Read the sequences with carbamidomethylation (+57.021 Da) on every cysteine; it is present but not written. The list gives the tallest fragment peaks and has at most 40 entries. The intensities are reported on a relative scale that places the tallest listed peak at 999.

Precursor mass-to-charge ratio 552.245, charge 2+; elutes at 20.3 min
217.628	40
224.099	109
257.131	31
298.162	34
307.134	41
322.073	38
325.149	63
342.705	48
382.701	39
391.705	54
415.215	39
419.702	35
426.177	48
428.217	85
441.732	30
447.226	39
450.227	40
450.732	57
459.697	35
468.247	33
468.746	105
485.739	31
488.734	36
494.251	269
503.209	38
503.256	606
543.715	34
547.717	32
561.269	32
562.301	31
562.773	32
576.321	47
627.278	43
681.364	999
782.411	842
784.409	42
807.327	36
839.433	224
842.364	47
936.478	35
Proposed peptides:
  S[+79.9663]PGTPRPPGAS: high
PTMs: phosphorylation on S1
Elemental formula: C43H71N14O18P
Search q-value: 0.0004
Species: Homo sapiens
Neutral mass: 1102.475 Da
Peak assignments:
217.628	40 ?
224.099	109 b3-H3PO4
257.131	31 ?
298.162	34 ?
307.134	41 ?
322.073	38 ?
325.149	63 b4-H3PO4
342.705	48 ?
382.701	39 y8-H2O²⁺
391.705	54 y8²⁺
415.215	39 b9-H3PO4²⁺
419.702	35 ?
426.177	48 ?
428.217	85 ?
441.732	30 ?
447.226	39 ?
450.227	40 ?
450.732	57 b10-H3PO4²⁺
459.697	35 ?
468.247	33 ?
468.746	105 y10²⁺
485.739	31 ?
488.734	36 ?
494.251	269 ?
503.209	38 ?
503.256	606 precursor-H3PO4²⁺
543.715	34 ?
547.717	32 ?
561.269	32 ?
562.301	31 ?
562.773	32 ?
576.321	47 int. PRPPGA
627.278	43 ?
681.364	999 y7
782.411	842 y8
784.409	42 ?
807.327	36 ?
839.433	224 y9
842.364	47 ?
936.478	35 y10

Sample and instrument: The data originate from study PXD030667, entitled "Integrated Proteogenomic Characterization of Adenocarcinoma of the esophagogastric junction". Sample organism: Homo sapiens. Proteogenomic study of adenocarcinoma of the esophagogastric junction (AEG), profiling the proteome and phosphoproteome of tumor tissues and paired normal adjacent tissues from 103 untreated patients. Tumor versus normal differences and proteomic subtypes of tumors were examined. Proteolytic enzyme: trypsin. Data acquired on autoflex.